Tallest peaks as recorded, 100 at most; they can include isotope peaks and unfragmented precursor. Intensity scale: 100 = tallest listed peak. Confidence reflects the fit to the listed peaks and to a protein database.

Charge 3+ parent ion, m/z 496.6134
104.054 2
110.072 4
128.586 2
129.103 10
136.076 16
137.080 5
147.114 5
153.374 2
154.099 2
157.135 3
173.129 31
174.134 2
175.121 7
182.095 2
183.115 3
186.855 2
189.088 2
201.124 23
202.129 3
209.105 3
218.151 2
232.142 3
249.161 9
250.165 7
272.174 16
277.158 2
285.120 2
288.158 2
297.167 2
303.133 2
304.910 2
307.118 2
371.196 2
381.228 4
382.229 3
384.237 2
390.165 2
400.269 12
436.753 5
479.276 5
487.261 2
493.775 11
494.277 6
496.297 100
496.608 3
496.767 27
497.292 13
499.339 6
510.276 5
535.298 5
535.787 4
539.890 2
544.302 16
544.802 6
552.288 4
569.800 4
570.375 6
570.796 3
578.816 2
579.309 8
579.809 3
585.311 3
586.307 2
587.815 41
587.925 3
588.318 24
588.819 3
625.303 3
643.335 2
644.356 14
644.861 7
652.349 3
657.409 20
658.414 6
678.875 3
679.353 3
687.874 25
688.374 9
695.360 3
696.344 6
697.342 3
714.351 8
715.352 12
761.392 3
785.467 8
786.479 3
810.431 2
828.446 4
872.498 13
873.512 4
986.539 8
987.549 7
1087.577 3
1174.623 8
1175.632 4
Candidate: ISISTNSQSAVKPR
How sure: 99%
Other candidates: none
Mods: none; Molecular formula: C62H110N20O22; Mass error: +5.4 ppm; Share of listed intensity explained: 54%; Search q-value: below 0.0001; Measured neutral mass: 1486.818 Da; Stretches of unproven order: none
Ion assignments:
- 587.815: y11^2
- 173.129: a2
- 687.874: y13^2
- 588.318: y11^2 M+1
- 201.124: b2
- 657.409: y6
- 544.302: y10^2
- 272.174: y2
- 644.356: y12^2
- 872.498: y8
- 400.269: y3
- 493.775: y9^2
- 688.374: y13^2 M+1
- 785.467: y7
- 986.539: y9
- 1174.623: y11
- 579.309: y11-NH3^2
- 644.861: y12^2 M+1
- 175.121: y1
- 987.549: y9 M+1
- 499.339: y4
- 570.375: y5
- 658.414: y6 M+1
- 494.277: y9^2 M+1
- 544.802: y10^2 M+1
- 436.753: y8^2
- 535.298: y10-H2O^2
- 1175.632: y11 M+1
- 535.787: y10-NH3^2
- 588.819: y11^2 M+2
- 183.115: b2-H2O
- 202.129: b2 M+1
- 579.809: y11-NH3^2 M+1
- 678.875: y13-H2O^2
- 390.165: internal-STNS
- 578.816: y11-H2O^2
- 384.237: y7-H2O^2
- 189.088: internal-ST
- 285.120: internal-STN-H2O
- 174.134: a2 M+1
- 303.133: internal-STN
- 288.158: internal-SIS

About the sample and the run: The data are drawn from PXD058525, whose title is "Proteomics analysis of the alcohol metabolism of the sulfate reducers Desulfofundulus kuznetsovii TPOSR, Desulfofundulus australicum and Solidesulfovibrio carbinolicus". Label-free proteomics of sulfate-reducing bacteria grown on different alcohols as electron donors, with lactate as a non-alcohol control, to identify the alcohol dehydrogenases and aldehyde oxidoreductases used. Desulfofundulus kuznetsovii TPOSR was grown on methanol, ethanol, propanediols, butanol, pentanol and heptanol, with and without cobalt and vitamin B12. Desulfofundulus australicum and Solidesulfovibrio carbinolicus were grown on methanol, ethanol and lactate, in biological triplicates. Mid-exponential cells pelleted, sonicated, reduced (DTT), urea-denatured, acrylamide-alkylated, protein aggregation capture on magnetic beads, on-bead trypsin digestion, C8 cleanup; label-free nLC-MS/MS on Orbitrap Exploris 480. Sample conditions: material: cells; genotype: wild type; treatment: electron donor: ethanol; dose: 20 mM; medium: sulfate basal medium with cobalt and vitamin B12; time: mid-exponential phase. Peptides were generated by digestion with trypsin. MS instrument: Orbitrap Exploris 480 | fragmentation: HCD.